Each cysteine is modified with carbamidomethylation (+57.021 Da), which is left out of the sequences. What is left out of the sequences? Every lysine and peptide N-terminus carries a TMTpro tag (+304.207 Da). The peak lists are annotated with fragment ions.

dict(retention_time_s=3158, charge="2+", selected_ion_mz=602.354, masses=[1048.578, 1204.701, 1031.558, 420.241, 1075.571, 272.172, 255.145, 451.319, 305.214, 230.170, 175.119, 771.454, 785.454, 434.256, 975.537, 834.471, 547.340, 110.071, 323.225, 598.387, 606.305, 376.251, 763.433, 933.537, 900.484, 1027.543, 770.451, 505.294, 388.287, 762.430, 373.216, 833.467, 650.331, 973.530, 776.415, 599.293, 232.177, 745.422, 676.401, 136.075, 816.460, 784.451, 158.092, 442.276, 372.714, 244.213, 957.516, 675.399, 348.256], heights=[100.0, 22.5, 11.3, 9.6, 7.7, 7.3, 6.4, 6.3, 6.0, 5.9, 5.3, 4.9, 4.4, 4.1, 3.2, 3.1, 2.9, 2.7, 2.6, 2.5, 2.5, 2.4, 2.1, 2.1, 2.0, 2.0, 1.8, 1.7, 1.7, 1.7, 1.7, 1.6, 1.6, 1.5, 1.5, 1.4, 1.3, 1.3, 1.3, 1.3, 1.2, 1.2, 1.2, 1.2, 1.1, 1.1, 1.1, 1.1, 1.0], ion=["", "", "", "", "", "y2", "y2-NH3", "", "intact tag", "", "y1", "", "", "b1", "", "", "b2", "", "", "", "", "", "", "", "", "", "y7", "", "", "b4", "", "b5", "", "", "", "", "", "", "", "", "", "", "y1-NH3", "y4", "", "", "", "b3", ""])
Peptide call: ELQSAVPR (90%)
Cleavages seen: 7 of 7 | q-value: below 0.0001 | Protein's organism: Mus musculus | Measured neutral mass: 1202.693 Da | Order not shown by the fragments: none

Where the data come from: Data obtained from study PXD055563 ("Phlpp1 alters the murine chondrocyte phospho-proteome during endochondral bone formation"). The sample under study is from Mus musculus. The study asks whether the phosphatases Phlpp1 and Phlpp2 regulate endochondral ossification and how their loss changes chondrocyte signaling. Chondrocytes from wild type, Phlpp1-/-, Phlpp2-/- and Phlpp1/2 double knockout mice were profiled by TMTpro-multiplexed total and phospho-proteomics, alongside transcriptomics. Conditions of this sample: material: chondrocytes; extract: total protein (unenriched); fraction: 09. The protein sample was treated with trypsin for digestion. Acquired on Orbitrap Fusion Lumos.